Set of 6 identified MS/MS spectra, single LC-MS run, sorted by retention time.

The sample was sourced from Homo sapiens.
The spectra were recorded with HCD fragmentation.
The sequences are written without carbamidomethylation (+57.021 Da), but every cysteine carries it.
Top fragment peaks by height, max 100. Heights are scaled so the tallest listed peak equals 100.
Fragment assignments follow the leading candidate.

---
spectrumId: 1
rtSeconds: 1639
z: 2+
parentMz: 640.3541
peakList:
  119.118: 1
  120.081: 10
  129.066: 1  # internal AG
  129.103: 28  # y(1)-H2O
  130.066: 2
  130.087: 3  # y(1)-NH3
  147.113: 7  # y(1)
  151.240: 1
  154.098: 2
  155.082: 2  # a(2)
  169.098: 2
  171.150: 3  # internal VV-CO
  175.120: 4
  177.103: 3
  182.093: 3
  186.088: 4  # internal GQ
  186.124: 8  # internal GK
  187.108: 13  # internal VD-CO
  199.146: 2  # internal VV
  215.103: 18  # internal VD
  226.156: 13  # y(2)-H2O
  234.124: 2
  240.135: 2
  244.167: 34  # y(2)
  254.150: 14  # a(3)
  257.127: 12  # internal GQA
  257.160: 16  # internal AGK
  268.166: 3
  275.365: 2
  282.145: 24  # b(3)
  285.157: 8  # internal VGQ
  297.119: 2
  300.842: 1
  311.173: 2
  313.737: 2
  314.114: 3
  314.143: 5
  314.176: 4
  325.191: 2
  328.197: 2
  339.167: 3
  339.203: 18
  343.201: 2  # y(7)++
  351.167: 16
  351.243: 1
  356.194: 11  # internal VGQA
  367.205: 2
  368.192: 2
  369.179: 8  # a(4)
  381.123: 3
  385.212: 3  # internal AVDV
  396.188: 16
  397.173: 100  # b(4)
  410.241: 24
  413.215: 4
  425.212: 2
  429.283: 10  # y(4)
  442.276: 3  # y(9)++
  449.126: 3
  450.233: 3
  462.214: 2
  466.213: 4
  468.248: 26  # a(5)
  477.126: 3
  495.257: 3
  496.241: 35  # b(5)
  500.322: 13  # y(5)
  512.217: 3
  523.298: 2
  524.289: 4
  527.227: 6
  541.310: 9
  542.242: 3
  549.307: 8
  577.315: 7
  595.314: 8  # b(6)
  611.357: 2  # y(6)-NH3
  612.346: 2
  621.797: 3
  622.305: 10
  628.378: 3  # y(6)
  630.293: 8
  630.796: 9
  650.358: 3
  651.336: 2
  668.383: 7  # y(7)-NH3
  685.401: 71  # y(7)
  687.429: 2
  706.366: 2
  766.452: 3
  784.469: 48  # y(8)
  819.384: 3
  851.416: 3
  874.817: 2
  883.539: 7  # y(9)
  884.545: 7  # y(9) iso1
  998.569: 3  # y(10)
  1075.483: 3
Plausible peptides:
  (-17.03)-QAVDVVGQAGKPK	secure, 99%
Intensity explained: 69%
Taxon: Homo sapiens

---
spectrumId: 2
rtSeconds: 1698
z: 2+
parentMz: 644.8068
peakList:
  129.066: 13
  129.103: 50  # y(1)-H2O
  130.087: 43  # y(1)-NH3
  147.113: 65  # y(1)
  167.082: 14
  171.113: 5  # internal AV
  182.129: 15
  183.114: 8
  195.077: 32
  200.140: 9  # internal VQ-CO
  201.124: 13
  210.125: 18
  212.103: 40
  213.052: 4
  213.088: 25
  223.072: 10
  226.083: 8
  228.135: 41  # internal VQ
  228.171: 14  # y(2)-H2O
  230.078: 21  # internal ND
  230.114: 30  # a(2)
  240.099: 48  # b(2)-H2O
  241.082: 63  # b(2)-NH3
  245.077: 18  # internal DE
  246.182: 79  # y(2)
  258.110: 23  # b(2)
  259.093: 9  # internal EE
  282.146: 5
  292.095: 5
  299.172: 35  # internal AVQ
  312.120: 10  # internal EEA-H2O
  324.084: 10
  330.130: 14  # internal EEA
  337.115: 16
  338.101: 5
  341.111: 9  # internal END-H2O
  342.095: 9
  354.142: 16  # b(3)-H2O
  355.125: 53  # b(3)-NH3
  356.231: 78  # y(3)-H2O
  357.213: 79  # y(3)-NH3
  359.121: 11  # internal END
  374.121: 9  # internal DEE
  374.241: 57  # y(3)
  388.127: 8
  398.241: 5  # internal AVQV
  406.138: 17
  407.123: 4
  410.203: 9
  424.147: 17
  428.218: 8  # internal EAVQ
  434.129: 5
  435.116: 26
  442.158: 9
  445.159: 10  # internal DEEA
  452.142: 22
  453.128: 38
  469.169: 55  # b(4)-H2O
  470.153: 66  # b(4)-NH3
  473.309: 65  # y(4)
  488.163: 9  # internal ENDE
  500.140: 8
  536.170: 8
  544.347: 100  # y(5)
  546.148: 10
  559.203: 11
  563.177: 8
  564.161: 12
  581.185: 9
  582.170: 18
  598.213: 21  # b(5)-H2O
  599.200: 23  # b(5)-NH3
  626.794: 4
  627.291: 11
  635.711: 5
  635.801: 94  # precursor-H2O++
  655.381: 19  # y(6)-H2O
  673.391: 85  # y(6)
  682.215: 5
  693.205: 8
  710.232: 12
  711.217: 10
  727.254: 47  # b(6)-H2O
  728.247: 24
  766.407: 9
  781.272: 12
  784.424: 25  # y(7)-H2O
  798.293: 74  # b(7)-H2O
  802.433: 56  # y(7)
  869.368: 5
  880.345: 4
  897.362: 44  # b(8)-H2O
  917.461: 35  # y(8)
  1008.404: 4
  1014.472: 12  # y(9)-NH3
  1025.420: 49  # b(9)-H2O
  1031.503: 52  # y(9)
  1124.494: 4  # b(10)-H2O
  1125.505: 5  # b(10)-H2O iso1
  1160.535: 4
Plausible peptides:
  QENDEEAVQVK	secure, 99%
Intensity explained: 75%
Taxon: Homo sapiens

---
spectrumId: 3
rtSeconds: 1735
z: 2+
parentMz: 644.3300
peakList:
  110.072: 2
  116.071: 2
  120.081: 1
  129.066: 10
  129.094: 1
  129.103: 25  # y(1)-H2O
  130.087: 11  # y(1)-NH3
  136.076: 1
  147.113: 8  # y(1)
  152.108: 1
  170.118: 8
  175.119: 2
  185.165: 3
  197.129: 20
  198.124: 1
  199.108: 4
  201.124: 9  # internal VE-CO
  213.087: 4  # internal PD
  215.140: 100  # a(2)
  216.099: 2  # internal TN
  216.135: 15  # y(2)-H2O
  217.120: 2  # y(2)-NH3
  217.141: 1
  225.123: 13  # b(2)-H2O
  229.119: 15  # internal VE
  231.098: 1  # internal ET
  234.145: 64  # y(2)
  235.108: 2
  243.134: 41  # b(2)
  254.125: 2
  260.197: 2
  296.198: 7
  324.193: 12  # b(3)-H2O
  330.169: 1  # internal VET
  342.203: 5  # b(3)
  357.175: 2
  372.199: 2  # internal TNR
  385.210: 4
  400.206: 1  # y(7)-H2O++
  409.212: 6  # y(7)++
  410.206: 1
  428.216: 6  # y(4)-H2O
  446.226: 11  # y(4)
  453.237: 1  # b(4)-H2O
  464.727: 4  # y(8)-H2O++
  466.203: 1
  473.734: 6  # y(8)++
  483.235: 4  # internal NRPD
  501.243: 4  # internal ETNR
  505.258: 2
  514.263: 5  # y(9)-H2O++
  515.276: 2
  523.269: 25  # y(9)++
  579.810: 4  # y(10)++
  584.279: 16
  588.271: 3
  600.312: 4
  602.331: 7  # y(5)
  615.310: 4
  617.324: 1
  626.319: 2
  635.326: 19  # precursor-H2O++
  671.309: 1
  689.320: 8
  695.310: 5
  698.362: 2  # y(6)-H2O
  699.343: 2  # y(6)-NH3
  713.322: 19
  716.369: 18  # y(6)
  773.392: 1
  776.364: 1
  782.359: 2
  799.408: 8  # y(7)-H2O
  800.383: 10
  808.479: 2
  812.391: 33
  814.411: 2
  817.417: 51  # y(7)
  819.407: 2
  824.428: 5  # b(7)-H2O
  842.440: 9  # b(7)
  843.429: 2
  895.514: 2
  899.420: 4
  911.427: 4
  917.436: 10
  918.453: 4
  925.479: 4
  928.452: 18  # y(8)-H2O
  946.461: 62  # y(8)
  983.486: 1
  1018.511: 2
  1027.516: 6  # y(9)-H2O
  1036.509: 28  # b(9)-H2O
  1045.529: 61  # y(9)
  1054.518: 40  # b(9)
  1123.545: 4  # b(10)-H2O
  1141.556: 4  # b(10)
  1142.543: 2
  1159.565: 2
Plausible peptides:
  EIVETNRPDSK	secure, 99%
Intensity explained: 76%
Taxon: Homo sapiens

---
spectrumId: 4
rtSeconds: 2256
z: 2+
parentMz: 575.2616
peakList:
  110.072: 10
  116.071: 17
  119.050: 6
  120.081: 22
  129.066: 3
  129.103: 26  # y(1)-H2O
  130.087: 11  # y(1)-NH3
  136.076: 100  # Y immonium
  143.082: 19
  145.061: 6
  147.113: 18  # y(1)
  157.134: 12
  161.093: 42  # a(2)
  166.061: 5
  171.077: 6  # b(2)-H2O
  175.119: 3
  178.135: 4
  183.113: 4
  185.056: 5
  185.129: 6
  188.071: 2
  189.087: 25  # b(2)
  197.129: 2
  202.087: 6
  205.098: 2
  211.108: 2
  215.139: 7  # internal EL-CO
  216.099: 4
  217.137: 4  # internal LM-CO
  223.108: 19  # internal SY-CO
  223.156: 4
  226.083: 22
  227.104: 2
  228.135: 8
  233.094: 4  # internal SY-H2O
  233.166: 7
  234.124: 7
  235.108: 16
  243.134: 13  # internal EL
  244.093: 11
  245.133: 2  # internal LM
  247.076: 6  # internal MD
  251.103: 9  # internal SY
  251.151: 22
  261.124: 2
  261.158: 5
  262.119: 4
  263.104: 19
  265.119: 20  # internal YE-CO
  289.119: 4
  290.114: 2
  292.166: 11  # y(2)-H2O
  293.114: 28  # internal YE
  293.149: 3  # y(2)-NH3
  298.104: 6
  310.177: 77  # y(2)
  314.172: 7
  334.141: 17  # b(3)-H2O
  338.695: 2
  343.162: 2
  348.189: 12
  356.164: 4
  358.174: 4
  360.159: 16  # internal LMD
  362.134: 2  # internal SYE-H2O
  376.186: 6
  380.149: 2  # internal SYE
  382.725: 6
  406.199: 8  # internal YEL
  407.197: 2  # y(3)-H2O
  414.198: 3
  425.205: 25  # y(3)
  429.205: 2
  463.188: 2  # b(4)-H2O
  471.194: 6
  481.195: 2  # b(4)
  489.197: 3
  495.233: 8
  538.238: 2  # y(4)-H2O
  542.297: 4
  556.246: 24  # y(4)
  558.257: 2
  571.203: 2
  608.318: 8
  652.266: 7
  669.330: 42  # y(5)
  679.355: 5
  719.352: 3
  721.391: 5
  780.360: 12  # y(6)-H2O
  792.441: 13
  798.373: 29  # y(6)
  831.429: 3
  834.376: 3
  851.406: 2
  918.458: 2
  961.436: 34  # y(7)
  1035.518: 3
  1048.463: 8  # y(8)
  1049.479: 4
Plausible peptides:
  TSYELMDYK	secure, 99%
Intensity explained: 62%
Taxon: Homo sapiens

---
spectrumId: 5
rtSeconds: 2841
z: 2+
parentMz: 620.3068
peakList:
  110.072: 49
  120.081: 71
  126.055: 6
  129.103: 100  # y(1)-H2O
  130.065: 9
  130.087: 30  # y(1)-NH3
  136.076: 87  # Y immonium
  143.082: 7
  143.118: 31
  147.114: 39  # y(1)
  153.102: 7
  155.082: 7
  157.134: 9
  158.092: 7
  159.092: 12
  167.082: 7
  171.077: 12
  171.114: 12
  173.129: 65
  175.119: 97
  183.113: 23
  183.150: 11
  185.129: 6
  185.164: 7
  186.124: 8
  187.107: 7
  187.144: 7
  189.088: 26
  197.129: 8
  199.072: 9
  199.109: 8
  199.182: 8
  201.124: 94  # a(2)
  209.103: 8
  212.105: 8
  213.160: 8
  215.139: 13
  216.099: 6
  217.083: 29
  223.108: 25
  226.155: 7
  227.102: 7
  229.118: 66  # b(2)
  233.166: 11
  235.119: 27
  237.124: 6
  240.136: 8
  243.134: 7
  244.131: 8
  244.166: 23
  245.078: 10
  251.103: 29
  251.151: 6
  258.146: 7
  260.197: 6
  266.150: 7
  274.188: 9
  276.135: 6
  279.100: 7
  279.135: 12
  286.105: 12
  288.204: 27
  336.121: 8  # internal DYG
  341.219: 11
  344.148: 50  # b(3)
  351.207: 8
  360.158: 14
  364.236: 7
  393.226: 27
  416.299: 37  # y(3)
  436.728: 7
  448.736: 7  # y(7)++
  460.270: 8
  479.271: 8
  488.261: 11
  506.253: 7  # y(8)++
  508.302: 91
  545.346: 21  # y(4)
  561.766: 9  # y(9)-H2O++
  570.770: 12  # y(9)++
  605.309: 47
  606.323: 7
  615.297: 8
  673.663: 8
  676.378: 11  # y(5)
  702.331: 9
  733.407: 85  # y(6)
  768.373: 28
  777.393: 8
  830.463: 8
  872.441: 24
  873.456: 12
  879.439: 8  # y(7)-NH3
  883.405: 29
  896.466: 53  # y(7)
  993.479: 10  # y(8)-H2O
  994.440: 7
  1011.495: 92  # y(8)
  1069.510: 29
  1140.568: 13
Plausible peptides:
  VEDYGMELRK	secure, 99%
Intensity explained: 39%
Taxon: Homo sapiens

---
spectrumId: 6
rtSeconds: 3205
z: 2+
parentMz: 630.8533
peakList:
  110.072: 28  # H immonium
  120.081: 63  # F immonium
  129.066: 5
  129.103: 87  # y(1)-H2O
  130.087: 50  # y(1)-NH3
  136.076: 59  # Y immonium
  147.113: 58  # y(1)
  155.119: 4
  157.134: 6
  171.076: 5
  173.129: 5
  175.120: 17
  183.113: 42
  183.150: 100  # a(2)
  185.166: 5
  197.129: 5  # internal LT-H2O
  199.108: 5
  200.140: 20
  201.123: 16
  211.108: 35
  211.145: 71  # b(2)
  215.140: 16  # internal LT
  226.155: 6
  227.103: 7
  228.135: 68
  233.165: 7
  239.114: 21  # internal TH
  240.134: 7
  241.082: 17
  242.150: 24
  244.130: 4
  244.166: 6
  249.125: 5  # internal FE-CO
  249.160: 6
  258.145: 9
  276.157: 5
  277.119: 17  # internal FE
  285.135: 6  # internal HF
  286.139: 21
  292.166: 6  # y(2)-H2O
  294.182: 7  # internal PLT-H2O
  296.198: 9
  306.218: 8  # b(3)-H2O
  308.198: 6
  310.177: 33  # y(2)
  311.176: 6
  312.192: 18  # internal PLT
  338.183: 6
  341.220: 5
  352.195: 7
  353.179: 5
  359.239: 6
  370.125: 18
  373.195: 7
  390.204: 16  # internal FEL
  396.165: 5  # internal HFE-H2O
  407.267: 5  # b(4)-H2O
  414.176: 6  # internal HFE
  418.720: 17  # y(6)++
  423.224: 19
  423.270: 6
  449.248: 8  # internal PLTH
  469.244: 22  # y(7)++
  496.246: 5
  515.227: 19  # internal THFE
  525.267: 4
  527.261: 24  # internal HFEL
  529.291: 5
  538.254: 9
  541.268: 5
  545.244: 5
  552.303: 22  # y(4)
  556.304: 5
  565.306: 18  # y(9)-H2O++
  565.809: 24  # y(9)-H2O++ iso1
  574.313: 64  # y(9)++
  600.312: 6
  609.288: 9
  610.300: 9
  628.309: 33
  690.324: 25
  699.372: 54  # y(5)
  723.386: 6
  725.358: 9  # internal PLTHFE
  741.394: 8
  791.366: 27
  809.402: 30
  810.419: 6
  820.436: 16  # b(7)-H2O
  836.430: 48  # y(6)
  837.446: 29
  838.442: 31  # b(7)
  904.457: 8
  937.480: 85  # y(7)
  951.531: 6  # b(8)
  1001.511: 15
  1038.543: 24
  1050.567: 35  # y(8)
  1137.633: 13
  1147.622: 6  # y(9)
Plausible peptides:
  LPLTHFELYK	secure, 99%
Intensity explained: 62%
Taxon: Homo sapiens